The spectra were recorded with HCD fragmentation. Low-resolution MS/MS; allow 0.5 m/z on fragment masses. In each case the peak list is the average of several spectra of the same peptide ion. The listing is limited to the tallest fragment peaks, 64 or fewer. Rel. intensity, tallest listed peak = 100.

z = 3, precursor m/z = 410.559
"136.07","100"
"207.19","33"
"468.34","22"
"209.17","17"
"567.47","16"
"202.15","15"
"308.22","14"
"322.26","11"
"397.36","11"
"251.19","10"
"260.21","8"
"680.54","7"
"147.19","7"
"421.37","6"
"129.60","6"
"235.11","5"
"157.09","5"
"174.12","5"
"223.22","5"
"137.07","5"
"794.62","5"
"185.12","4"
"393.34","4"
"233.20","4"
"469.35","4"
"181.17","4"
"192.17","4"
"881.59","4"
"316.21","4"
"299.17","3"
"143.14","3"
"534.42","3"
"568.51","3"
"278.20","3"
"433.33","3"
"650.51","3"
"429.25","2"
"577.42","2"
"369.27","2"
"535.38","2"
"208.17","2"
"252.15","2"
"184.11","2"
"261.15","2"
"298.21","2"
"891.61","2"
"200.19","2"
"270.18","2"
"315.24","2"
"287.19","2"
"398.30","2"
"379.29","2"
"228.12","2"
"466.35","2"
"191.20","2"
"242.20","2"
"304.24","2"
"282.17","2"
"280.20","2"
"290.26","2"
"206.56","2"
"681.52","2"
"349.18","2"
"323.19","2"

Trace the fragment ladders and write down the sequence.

From precursor m/z 410.559 and charge 3+, the neutral mass comes to 1228.655 Da.

y ladder from the C-terminus, baseline water + proton = 19.018:
y1 147.19: +128.17 = K/Q
y2 260.21: +113.02 = L/I
y3 397.36: +137.15 = H
y4 468.34: +70.98 = A
y5 567.47: +99.13 = V
y6 680.54: +113.07 = L/I
y7 794.62: +114.08 = N
y8 881.59: +86.97 = S
What is left from the last y ion to MH+: 348.07 = a gap, left open

b ladder as read from the N-terminus, with a proton (1.007) as the base:
b(n) 235.11: +234.10 = a gap, left open
b(n) 349.18: +114.07 = N

Reading, N- to C-terminus: (234.10 Da)NSNLVAHL(K/Q) (unresolved stretches are given as masses). Mass does not tell L from I, so L stands for either.

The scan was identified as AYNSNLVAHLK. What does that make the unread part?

Gap 234.10 -> AY (234.100)
The whole peptide comes to 1228.656 Da, against 1228.655 measured.

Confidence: firm, 99%
Ions assigned:
- 136.07: imm(Y)
- 147.19: y1
- 207.19: a2
- 235.11: b2
- 260.21: y2
- 349.18: b3
- 379.29: y3-H2O
- 397.36: y3
- 398.30: y3 isotope
- 468.34: y4
- 469.35: y4 isotope
- 567.47: y5
- 568.51: y5 isotope
- 680.54: y6
- 681.52: y6 isotope
- 794.62: y7
- 881.59: y8